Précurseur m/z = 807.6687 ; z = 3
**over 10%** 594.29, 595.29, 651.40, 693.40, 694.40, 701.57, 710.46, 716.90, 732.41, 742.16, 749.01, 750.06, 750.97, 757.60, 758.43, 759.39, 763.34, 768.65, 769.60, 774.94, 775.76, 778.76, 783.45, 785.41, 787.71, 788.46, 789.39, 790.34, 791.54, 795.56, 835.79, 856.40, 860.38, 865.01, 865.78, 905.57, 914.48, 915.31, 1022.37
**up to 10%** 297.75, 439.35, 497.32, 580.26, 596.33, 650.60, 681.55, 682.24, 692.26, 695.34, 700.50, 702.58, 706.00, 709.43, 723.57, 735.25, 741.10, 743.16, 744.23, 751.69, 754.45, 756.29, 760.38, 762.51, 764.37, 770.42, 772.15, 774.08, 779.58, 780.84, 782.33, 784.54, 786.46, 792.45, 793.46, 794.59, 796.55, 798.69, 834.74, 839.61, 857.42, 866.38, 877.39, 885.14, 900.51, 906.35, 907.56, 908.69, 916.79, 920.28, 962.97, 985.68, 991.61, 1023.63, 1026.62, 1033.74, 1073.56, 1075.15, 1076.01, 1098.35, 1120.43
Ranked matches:
- TFS(ph)HSDGEDEDVDVDVPGPAPR | very weak
- TFSHS(ph)DGEDEDVDVDVPGPAPR | very weak
- T(ph)FSHSDGEDEDVDVDVPGPAPR | very weak
These differ only in where the modification sits.
Observed mass: 2419.984 Da
Fragment assignments under the best match: [(497.32, "y5+"), (594.29, "y6+"), (595.29, "y6+ 13C"), (693.40, "y7+"), (694.40, "y7+ 13C"), (700.50, "b12++"), (774.94, "prec-H3PO4+++"), (865.01, "b15++"), (905.57, "b16-H2O++"), (907.56, "y9+"), (908.69, "y9+ 13C"), (914.48, "b16++"), (962.97, "b17++"), (1022.37, "y10+"), (1026.62, "b20-H3PO4++"), (1075.15, "b21-H3PO4++")]

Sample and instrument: The sample derives from Mus musculus. Sample conditions: material: hippocampus; time: 9 months of age; extract: TiO2-enriched phosphopeptides. Digestion protease: trypsin. Instrument = LTQ Orbitrap Elite; fragmentation = CID. Fragment tolerance: 0.5 m/z.